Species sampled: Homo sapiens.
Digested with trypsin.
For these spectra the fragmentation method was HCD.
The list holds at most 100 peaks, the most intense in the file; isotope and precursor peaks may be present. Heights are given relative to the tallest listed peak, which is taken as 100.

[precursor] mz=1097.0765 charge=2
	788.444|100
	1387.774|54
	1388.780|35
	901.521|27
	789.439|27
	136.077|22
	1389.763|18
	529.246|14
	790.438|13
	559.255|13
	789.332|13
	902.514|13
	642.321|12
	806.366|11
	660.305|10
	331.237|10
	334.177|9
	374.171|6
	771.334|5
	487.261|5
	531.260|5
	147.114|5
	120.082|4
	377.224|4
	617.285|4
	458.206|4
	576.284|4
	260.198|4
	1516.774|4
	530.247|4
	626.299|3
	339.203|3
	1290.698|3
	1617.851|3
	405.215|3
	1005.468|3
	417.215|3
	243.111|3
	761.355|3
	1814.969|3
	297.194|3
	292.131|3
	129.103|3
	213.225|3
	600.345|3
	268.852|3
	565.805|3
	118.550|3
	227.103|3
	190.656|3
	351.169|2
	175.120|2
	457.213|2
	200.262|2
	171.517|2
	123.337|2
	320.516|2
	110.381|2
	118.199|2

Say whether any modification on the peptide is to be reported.
Yes. On the peptide: deamidation on Q10 and carbamidomethylation on C16.

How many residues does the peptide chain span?
It has 20 residues.

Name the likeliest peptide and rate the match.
{"LGYAGNTEPQ(+0.98)FIIPSC(+57.02)IAIK": 0.99}

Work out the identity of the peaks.
y1 at 147.11, y2 at 260.20, y3 at 331.24, y7 at 788.44, y8 at 901.52, y11 at 1290.70, y12 at 1387.77, y14 at 1617.85, b3 at 334.18, b4 at 405.22, b6 at 576.28, b8 at 806.37, y1-H2O at 129.10, b6-NH3 at 559.26, b7-NH3 at 660.31, b8-NH3 at 789.33, int EP at 227.10, int AGN at 243.11, int GYA at 292.13, int PQ(+0.98)F at 374.17, int IPSC(+57.02) at 458.21, int PSC(+57.02)IA at 529.25, int PQ(+0.98)FII at 600.35, imm F at 120.08, imm Y at 136.08, int PSC(+57.02)IA iso1 at 530.25, y12 iso1 at 1388.78

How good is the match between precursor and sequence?
Calculated m/z 1097.0666 implies an error of +9.0 ppm.

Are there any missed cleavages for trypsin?
None were missed.